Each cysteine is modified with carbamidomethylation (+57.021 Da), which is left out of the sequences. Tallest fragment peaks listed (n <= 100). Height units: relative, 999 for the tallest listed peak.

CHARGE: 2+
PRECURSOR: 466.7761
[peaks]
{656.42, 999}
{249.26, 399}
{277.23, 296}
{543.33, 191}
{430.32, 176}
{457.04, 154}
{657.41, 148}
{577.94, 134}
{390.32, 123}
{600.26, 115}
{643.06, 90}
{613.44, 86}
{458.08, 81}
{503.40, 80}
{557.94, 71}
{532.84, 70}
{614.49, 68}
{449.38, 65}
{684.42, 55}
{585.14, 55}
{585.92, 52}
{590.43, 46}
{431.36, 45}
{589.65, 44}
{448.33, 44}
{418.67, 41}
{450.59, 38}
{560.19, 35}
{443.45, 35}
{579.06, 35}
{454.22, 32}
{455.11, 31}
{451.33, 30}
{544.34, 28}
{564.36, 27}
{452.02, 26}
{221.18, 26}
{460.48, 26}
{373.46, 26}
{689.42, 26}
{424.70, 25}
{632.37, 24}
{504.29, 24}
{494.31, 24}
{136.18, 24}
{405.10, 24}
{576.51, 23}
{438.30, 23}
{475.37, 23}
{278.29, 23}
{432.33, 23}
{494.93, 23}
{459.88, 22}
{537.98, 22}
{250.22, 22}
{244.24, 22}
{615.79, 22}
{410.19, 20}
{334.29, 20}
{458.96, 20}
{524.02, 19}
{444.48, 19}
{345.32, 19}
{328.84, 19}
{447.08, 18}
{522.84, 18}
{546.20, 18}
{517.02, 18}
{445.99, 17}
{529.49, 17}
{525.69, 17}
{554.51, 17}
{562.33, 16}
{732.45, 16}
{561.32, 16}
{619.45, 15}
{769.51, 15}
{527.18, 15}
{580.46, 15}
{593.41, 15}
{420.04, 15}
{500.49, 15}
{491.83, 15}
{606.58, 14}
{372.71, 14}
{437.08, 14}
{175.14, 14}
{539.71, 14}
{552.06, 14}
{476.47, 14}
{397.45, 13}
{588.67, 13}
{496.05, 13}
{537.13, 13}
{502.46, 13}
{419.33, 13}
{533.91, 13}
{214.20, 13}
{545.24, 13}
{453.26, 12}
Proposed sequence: YIIIGEPK - 0.99
Mods: none | Formula: C45H73N9O12 | Cleavages seen: 4 of 7 | Stretches of unproven order: Y1-I2, G5-E6, P7-K8
Peak identities:
244.24	y2
249.26	a2
277.23	b2
390.32	b3
430.32	y4
431.36	y4 iso1
475.37	a4
503.40	b4
504.29	b4 iso1
543.33	y5
544.34	y5 iso1
656.42	y6
657.41	y6 iso1
689.42	b6

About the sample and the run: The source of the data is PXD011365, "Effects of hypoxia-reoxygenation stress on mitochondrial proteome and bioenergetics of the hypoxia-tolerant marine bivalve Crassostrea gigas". Source organism: Magallana gigas. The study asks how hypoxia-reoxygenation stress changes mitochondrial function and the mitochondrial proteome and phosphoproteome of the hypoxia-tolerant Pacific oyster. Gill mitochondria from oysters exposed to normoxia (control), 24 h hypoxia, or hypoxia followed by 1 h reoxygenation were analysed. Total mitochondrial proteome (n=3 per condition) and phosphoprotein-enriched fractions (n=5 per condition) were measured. enzyme=trypsin. Low-resolution MS/MS; allow 0.5 m/z on fragment masses.